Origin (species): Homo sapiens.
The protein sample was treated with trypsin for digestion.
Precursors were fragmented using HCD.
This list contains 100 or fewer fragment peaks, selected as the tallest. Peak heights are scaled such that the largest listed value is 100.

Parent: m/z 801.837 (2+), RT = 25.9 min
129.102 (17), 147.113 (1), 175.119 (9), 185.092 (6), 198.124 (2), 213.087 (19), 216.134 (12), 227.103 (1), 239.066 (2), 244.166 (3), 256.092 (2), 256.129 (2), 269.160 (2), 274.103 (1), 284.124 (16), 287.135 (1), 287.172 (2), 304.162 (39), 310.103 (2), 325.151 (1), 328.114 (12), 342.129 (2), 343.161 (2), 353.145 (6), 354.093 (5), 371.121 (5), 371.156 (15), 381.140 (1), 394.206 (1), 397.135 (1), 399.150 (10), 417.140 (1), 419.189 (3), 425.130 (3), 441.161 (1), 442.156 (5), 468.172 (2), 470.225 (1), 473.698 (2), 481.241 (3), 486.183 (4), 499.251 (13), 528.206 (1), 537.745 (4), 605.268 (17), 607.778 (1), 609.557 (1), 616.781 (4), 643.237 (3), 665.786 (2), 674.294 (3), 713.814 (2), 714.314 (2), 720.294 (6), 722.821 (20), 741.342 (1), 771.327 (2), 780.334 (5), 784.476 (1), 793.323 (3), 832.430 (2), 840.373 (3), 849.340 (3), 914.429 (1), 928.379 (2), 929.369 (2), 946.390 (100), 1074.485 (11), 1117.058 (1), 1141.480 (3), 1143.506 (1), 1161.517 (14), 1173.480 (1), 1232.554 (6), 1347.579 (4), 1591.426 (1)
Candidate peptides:
- [+43.0058]-DPDASKPEDWDER 99%
Elemental formula: C66H95N19O28
Theoretical neutral mass: 1601.6594 Da
Bonds covered: 12 of 12
Source protein: Calreticulin (CALR, P27797)
Organism: Homo sapiens
Neutral mass: 1601.659 Da
Order not shown by the fragments: none
Ion assignments: y7 946.390; y2 304.162; y12++ 722.821; int. PD 213.087; y4 605.268; int. PDA 284.124; int. PDAS 371.156; y9 1161.517; int. PDASK 499.251; int. SK 216.134; y8 1074.485; y1 175.119; y5 720.294; y10 1232.554; int. PD-CO 185.092; b3 371.121; b4 442.156; y8++ 537.745; y11 1347.579; y10++ 616.781; int. PEDWD 643.237; y11++ 674.294; y6 849.340; parent-NH3++ 793.323; y3 419.189; int. SK-H2O 198.124; y7-NH3 929.369; y7++ 473.698; y12-NH3++ 714.314; int. ASK 287.172; b2 256.092; y7-H2O 928.379; int. ASK-H2O 269.160; y12-H2O++ 713.814; int. PED 342.129; y11-NH3++ 665.786; y9-H2O 1143.506; y2-NH3 287.135; y10-H2O++ 607.778; int. PE 227.103; int. DAS 274.103; int. PEDW 528.206; int. KPED 470.225; int. DWD 417.140